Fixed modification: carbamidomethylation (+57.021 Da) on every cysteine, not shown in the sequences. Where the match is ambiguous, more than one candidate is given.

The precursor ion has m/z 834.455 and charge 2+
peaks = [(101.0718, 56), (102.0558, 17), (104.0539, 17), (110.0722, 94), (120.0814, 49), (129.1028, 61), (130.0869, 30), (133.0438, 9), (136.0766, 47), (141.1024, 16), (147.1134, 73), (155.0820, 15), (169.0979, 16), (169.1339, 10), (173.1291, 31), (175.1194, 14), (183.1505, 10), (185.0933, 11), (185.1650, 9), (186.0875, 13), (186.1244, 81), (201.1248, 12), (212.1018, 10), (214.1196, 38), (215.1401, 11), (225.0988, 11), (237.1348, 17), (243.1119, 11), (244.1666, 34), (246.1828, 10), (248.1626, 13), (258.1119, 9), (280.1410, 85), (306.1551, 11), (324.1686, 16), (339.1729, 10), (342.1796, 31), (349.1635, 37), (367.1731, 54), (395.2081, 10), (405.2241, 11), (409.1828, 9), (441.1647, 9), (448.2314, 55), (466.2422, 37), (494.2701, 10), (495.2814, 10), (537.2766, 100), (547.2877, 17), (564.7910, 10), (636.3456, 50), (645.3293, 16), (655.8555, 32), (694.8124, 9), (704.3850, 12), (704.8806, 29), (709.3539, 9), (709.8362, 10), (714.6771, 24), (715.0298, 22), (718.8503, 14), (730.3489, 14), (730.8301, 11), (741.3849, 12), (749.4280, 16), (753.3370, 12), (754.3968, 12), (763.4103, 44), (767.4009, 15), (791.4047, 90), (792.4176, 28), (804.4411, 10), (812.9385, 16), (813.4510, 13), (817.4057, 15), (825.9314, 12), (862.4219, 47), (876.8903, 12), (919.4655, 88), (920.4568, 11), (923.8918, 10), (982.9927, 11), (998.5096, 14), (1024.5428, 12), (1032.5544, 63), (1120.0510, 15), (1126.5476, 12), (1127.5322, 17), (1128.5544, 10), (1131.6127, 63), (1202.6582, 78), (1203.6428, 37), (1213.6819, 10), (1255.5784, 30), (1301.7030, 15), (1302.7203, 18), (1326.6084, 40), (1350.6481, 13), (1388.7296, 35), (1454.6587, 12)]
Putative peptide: [Carbamyl]-VHSVAVIGAPFSQGQK
Match confidence: confident
Calculated mass: 1666.8791 Da
Matched intensity: 54%
Bonds covered: 10 of 15
Fragment assignments: 101.0718 [imm(Q)] | 110.0722 [imm(H)] | 120.0814 [imm(F)] | 129.1028 [y1-H2O] | 130.0869 [y1-NH3] | 141.1024 [int. AP-CO] | 147.1134 [y1] | 169.0979 [int. AP] | 186.0875 [int. QG] | 225.0988 [int. HS] | 280.1410 [b2] | 306.1551 [int. HSV-H2O] | 324.1686 [int. HSV] | 339.1729 [a3] | 349.1635 [b3-H2O] | 367.1731 [b3] | 448.2314 [b4-H2O] | 466.2422 [b4] | 537.2766 [b5] | 547.2877 [y5] | 636.3456 [b6] | 749.4280 [b7] | 754.3968 [y15-H2O++] | 763.4103 [y15++] | 791.4047 [y7] | 825.9314 [precursor-NH3++] | 919.4655 [y9] | 1032.5544 [y10] | 1131.6127 [y11] | 1202.6582 [y12] | 1301.7030 [y13] | 1388.7296 [y14]

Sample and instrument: This one is from Homo sapiens. Conditions of this sample: material: cell line; strain: TYKNU. Fragmentation was done with HCD.